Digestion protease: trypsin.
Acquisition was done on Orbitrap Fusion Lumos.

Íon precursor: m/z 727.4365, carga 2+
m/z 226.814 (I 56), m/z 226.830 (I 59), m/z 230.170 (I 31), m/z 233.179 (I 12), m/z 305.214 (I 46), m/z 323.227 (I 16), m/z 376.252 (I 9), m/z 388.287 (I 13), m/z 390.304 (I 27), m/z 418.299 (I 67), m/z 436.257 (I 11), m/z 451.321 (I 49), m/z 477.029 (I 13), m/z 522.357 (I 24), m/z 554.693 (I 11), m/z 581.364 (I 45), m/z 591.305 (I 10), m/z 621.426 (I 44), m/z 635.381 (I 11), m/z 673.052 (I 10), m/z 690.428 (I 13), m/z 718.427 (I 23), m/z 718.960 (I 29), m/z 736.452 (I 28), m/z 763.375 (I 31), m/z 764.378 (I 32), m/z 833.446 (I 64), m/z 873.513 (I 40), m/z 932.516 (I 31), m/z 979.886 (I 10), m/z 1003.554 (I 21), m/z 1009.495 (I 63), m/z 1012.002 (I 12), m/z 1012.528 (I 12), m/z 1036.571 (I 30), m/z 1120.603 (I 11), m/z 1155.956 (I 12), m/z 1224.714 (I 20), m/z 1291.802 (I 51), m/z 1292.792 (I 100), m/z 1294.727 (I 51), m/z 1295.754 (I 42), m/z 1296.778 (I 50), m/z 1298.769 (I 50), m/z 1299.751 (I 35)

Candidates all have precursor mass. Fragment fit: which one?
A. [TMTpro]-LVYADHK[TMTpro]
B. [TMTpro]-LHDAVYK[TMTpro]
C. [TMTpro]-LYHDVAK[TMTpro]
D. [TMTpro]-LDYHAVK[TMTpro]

Answer: C

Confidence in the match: 0.99
Marked peaks: cleaved tag = 305.21, a1 = 390.30, b1 = 418.30, y1 = 451.32, y2 = 522.36, b2 = 581.36, y3 = 621.43, a3 = 690.43, b3 = 718.43, y4 = 736.45, b4 = 833.45, y5 = 873.51, b5 = 932.52, b6 = 1003.55, y6 = 1036.57